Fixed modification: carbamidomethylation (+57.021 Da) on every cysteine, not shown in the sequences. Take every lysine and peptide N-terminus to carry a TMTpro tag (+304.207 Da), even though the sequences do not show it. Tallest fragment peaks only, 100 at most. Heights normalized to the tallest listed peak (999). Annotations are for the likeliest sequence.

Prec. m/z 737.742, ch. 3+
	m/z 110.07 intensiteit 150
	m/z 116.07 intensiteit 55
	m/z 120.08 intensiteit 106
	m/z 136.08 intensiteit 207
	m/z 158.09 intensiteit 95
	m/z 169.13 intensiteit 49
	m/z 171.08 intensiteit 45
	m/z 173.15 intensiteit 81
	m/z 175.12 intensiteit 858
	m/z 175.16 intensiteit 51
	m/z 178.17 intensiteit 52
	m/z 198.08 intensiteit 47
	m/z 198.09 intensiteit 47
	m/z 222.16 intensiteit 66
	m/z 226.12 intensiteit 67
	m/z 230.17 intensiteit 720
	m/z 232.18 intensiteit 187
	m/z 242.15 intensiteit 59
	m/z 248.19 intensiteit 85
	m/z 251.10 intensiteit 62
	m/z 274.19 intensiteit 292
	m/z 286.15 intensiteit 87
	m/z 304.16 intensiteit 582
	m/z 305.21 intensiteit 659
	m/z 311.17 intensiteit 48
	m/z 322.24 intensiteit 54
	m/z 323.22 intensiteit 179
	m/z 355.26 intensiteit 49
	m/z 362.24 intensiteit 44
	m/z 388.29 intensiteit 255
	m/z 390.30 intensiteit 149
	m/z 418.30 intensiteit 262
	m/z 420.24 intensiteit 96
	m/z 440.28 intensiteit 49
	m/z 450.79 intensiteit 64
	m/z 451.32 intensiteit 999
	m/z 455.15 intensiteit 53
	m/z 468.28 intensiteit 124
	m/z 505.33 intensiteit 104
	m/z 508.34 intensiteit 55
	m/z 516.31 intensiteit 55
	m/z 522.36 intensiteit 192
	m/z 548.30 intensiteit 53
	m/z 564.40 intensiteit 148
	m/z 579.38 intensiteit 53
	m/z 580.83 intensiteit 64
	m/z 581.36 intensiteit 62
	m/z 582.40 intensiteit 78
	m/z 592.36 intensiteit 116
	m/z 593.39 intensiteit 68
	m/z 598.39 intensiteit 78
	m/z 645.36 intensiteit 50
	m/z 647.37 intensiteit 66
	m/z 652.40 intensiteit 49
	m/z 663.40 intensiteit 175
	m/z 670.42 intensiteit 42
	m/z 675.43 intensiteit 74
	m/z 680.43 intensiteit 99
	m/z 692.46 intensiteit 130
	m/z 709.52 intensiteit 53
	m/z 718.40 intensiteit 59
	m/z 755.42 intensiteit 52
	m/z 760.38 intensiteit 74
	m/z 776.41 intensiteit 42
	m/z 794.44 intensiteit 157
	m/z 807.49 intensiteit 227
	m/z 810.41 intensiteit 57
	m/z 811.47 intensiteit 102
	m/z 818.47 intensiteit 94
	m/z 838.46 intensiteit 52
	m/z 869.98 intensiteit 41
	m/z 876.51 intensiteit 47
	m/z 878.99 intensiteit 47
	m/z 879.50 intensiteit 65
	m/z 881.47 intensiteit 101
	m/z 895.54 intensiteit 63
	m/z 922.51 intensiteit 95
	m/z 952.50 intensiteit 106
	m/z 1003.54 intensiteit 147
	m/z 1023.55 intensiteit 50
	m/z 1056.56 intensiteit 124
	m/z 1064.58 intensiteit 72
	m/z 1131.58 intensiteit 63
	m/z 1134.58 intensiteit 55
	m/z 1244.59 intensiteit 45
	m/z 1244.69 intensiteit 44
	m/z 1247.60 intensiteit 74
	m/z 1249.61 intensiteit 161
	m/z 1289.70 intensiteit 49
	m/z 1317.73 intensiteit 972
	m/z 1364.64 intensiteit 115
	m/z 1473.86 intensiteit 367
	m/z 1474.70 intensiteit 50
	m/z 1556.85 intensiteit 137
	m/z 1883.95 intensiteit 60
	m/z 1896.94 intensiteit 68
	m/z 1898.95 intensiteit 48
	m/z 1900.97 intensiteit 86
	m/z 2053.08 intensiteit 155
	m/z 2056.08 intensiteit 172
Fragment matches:
451.32: y1
564.40: y2
692.46: y3
807.49: y4
922.51: y5
1474.70: y9
450.79: b2(2+)
516.31: b3(2+)
580.83: b4(2+)
1289.70: b5
645.36: b5(2+)
760.38: b7(2+)
675.43: y3-NH3
709.52: a1
136.08: imm Y
305.21: intact tag
Possible identities:
1. KYMEEN(deam)DQLK | 99%
Modifications: deamidation on N6; Molecular formula: C79[13C]21H162N16[15N]6O30S; Explained intensity: 22%; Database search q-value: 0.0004; Taxon: Mus musculus; Measured neutral mass: 2210.204 Da; Order not fixed by the main ion series: none

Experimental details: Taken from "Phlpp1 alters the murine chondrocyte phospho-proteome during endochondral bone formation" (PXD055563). The sample was taken from Mus musculus. Sample details: material: chondrocytes; extract: total protein (unenriched); fraction: 03. The protease used was trypsin. The mass spectrometer used for acquisition was Orbitrap Fusion Lumos.